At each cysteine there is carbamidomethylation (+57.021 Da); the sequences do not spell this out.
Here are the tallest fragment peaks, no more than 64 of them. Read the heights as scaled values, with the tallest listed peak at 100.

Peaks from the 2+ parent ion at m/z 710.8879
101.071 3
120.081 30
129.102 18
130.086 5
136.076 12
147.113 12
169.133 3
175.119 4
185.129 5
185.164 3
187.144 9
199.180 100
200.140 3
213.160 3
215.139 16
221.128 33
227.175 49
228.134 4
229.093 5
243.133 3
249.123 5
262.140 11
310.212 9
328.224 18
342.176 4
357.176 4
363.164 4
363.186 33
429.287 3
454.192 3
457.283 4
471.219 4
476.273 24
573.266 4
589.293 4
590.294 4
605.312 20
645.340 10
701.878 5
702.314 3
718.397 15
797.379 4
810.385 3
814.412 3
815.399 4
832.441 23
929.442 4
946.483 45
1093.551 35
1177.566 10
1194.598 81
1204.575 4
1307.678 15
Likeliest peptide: ILTFNNLEITDK
Reliability: 99%
PTMs: none
Elemental formula: C64H105N15O21
Precursor mass error: +0.2 ppm
Cleavages seen: 11 of 11
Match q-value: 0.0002
Protein match: CBS domain pair protein (NAMH_0423, B9L886)
Observed mass: 1419.761 Da
What each peak is:
120.081	imm F
129.102	y1-H2O
130.086	y1-NH3
147.113	y1
187.144	LT-CO internal
199.180	a2
200.140	NL-CO internal
215.139	LT internal
221.128	TF-CO internal
227.175	b2
228.134	NL internal
229.093	NN internal
243.133	LE internal
249.123	TF internal
262.140	y2
310.212	b3-H2O
328.224	b3
342.176	NNL internal
357.176	NLE internal
363.164	TFN internal
363.186	y3
457.283	b4-H2O
471.219	NNLE internal
476.273	y4
589.293	y10-NH3^2
605.312	y5
645.340	y11-H2O^2
701.878	precursor-H2O^2
718.397	y6
832.441	y7
946.483	y8
1093.551	y9
1177.566	y10-NH3
1194.598	y10
1307.678	y11

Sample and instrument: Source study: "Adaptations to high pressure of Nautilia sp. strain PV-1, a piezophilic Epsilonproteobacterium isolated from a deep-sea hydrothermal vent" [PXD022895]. The biological material was derived from Nautilia sp. PV-1. Recorded for this sample: strain: PV-1; material: cells; genome: NZ_CP026530. The enzyme used for digestion was trypsin. Recorded on Q Exactive HF.